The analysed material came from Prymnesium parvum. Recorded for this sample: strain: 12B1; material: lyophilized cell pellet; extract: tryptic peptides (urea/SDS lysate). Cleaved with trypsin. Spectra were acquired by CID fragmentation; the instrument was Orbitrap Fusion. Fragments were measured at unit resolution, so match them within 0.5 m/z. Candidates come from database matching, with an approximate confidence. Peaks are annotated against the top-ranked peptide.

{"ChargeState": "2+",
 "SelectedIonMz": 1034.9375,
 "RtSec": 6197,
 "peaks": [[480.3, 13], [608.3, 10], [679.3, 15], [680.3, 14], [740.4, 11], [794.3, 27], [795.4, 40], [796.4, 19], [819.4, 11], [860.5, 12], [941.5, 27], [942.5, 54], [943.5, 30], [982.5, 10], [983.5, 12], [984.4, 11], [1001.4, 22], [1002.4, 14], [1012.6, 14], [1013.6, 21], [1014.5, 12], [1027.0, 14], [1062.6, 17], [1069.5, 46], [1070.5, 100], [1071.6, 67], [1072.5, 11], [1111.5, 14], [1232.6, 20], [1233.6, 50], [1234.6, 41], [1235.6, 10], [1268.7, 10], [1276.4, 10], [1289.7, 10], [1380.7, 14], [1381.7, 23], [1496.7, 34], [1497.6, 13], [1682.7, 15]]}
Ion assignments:
  480.3 y4
  608.3 y5 +Q
  679.3 y6 +A
  794.3 y7 +D
  941.5 y8 +F
  1012.6 y9 +A
  1069.5 y10 +G
  1232.6 y11 +Y
  819.4 b8-H2O
  982.5 y18-H2O++ or b9-H2O
Putative peptide: SSVDGEDFYGAFDAQDFAK
Certainty: high, 90%
Other possibilities: none
Monoisotopic mass: 2067.8698 Da
Precursor mass error: -4.5 ppm
Share of listed intensity explained: 21%
Bonds covered: 8 of 18
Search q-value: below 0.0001
Protein: sulfate adenylyltransferase (AB1Y20_018687, A0AB34JS56)
Measured neutral mass: 2067.860 Da
Order not fixed by the main ion series: S1-F8, D16-K19